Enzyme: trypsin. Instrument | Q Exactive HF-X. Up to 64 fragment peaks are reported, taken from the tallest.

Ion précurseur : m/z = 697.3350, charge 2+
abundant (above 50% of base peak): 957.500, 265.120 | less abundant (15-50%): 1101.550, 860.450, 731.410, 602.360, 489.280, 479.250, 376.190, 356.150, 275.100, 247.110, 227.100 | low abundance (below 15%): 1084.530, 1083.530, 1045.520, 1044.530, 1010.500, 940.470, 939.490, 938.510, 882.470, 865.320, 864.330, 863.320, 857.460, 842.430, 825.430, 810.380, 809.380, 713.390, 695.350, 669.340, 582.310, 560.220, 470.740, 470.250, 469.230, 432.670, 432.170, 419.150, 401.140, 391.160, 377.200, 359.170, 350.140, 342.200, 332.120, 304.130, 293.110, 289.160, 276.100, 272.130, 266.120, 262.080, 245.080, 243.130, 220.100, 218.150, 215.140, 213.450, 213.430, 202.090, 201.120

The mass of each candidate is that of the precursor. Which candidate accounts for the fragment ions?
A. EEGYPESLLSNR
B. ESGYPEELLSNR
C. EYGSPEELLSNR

C = EYGSPEELLSNR.

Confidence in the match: 99%
Annotation:
289.160,y2
376.190,y3
489.280,y4
602.360,y5
731.410,y6
860.450,y7
957.500,y8
479.250,y8²⁺
1044.530,y9
1101.550,y10
293.110,b2
350.140,b3
272.130,y2-NH3
359.170,y3-NH3
713.390,y6-H2O
842.430,y7-H2O
939.490,y8-H2O
940.470,y8-NH3
470.250,y8-H2O²⁺
470.740,y8-NH3²⁺
1083.530,y10-H2O
1084.530,y10-NH3
275.100,b2-H2O
332.120,b3-H2O
419.150,b4-H2O
265.120,a2
227.100,internal PE
469.230,internal PEEL
582.310,internal PEELL
669.340,internal PEELLS